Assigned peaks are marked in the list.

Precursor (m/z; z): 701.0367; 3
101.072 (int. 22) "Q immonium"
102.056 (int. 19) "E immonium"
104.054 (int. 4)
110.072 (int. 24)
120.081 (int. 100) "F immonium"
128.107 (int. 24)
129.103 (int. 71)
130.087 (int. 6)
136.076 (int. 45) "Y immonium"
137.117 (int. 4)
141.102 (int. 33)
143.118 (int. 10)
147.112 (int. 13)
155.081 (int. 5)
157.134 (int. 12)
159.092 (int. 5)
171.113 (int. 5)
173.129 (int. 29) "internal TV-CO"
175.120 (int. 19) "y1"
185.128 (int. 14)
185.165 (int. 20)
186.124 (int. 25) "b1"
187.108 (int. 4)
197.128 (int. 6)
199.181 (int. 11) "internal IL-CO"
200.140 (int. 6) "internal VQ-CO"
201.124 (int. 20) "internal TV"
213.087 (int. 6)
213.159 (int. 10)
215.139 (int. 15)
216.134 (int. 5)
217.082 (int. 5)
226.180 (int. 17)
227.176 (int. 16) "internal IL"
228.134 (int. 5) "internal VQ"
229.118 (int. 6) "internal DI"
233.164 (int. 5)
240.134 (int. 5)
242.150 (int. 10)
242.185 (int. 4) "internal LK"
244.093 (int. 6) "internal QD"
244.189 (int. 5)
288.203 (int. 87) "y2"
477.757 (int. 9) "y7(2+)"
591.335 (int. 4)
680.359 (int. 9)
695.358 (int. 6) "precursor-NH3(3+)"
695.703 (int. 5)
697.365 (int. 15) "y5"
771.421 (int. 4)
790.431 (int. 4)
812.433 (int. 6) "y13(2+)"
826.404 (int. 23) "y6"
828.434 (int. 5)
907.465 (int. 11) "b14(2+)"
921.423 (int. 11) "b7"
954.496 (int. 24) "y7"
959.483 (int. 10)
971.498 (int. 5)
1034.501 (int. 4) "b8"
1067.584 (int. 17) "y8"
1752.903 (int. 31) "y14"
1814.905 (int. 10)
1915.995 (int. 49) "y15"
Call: [Carbamidomethyl]-KYETVQDILKEFFDLR
Estimated confidence: doubtful, 25%
Other candidates: K[Carbamidomethyl]YETVQDILKEFFDLR (doubtful, 20%); KYE[Carbamidomethyl]TVQDILKEFFDLR (doubtful, 15%); KYETVQD[Carbamidomethyl]ILKEFFDLR (doubtful, 10%)
Neutral mass: 2100.088 Da

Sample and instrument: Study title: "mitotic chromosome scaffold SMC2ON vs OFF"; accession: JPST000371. The sample was prepared from Gallus gallus. Experimental condition: material: mitotic chromosome scaffold; silac mix: SMC2 on versus SMC2 off. Peptides were generated by digestion with trypsin. Instrument | LTQ Orbitrap Velos.